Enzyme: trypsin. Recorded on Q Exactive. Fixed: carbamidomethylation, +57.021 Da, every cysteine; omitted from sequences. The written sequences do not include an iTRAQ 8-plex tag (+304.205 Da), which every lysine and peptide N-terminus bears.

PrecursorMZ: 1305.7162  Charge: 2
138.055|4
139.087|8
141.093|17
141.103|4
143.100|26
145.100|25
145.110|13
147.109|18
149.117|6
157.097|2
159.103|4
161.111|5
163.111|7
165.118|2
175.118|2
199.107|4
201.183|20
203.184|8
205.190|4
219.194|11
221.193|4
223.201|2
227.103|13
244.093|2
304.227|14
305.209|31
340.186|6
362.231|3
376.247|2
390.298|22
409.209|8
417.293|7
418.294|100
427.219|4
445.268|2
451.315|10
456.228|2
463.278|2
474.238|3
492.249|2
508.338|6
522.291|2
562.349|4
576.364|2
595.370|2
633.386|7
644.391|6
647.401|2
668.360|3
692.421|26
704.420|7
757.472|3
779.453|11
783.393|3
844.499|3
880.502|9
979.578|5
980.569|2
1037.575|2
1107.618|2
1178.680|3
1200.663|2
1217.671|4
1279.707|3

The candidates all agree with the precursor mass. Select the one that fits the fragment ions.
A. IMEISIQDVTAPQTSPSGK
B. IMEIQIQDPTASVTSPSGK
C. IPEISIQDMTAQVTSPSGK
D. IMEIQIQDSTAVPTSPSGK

C, which is IPEISIQDMTAQVTSPSGK. Matched b and y fragment ions: 7 for A, 8 for B, 15 for C and 7 for D.

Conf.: secure, 99%
Annotated peaks: 305.209 whole tag, 340.186 int PEI, 390.298 a1, 418.294 b1, 427.219 int PEIS, 451.315 y1, 508.338 y2, 595.370 y3, 644.391 b3, 668.360 int PEISIQ, 692.421 y4, 757.472 b4, 779.453 y5, 844.499 b5, 880.502 y6, 979.578 y7, 1107.618 y8, 1178.680 y9, 1200.663 b8, 1279.707 y10